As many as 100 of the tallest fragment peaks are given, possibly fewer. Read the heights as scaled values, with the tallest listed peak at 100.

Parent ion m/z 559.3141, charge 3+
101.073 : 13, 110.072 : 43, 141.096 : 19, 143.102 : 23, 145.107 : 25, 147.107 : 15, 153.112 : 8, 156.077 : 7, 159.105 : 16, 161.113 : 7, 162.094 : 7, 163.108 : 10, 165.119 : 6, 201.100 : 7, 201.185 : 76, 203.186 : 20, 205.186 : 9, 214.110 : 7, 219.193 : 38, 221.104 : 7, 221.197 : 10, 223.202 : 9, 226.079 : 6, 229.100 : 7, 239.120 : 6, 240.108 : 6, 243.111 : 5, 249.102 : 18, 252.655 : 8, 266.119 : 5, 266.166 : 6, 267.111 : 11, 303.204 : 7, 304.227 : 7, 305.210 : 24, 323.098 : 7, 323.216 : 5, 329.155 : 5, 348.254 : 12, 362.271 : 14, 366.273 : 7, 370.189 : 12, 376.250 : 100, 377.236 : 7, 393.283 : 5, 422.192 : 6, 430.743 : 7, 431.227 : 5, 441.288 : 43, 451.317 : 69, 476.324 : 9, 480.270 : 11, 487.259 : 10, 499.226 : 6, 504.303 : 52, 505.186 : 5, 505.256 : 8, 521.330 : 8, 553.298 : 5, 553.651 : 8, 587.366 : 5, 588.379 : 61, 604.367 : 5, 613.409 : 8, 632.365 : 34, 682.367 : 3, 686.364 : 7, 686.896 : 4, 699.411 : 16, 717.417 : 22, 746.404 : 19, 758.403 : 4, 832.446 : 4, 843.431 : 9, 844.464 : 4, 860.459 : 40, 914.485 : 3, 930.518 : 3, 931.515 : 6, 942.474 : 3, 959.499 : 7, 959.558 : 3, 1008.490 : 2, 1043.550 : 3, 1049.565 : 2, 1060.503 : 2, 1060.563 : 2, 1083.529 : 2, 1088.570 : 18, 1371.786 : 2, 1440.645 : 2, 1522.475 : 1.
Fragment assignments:
451.317: y1
588.379: y2
717.417: y3
930.518: y5
376.250: b1
504.303: b2
632.365: b3
746.404: b4
860.459: b5
1088.570: b7
699.411: y3-H2O
843.431: b5-NH3
348.254: a1
604.367: a3
1060.563: a7
553.651: parent-NH3^3
110.072: imm(H)
305.210: whole tag
Candidate sequences:
* [iTRAQ8plex]-AQQNNVEHK[iTRAQ8plex], probability 99%
Elemental formula: C57[13C]14H118N22[15N]2O22 | Calculated mass: 1674.9263 Da | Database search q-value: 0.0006 | Source protein: Small ribosomal subunit protein eS7 (RPS7, P62081) | Location: 161-169 | Protein's organism: Homo sapiens | Residues whose order the peaks leave open: none

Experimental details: Taxon: Homo sapiens. Sample conditions: strain: Calu-3; material: cells. Enzymatic digestion was performed using trypsin. Analysis was carried out on TripleTOF 5600.